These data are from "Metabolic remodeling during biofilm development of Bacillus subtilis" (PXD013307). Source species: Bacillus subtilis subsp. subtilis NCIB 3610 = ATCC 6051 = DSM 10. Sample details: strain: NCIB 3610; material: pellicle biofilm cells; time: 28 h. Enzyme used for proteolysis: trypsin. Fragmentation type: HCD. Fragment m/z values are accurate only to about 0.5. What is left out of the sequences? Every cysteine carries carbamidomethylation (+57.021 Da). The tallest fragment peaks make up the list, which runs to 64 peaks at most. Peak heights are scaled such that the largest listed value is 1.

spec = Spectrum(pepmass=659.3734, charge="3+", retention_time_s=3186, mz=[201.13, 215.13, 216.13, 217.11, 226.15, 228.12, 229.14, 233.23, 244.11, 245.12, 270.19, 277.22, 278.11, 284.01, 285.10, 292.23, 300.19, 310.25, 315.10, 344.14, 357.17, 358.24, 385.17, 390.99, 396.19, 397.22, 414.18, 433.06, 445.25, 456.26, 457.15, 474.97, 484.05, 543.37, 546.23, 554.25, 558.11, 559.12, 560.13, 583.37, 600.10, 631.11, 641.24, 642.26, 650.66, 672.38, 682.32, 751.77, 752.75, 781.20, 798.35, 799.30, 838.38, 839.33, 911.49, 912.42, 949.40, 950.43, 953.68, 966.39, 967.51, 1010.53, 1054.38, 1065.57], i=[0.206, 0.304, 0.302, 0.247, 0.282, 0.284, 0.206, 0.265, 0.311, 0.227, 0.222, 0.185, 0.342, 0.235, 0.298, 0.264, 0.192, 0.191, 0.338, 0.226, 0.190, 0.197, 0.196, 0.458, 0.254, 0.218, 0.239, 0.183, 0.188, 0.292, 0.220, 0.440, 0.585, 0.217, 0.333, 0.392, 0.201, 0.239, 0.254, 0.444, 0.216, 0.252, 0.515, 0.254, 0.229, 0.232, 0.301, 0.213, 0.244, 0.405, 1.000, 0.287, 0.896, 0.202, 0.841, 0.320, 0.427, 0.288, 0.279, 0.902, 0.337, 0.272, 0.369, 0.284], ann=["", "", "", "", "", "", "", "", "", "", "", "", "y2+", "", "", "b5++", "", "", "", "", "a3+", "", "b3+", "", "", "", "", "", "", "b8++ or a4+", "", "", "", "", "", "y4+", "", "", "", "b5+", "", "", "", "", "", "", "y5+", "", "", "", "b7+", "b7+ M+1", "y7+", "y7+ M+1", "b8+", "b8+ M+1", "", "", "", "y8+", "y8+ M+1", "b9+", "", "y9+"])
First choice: KQQVVSQLVQGVQYLMK
Est. probability: 99%
Modifications: none | Formula: C88H150N24O25S | Calculated monoisotopic mass: 1975.0925 Da | Bonds covered: 9 of 16 | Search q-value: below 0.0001 | Protein match: Dihydrolipoyl dehydrogenase (acoL, O34324) | Species: Bacillus subtilis | Precursor neutral mass: 1975.098 Da | Stretches of unproven order: K1-Q3, S6-Q7, G11-V12, Y14-L15, M16-K17